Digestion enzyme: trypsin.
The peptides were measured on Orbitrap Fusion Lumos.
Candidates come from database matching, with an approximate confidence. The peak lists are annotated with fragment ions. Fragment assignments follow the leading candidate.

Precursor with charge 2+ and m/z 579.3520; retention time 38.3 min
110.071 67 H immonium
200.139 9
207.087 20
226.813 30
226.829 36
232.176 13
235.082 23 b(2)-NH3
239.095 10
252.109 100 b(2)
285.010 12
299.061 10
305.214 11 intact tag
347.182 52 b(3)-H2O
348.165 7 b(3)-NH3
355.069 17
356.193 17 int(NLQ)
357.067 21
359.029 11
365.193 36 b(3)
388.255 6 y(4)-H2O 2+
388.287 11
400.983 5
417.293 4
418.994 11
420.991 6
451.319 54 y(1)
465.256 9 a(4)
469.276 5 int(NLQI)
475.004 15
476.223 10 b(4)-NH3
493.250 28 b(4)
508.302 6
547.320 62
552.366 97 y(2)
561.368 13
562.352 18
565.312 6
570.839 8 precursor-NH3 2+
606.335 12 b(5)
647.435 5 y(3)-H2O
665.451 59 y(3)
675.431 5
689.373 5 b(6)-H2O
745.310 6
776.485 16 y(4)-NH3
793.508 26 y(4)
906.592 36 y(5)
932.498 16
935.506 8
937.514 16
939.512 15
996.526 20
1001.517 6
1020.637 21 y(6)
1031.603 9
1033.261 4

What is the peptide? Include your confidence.
1. HNLQITK[TMTpro] | firm

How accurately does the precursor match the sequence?
We calculate m/z 579.3517, so the error is +0.5 ppm.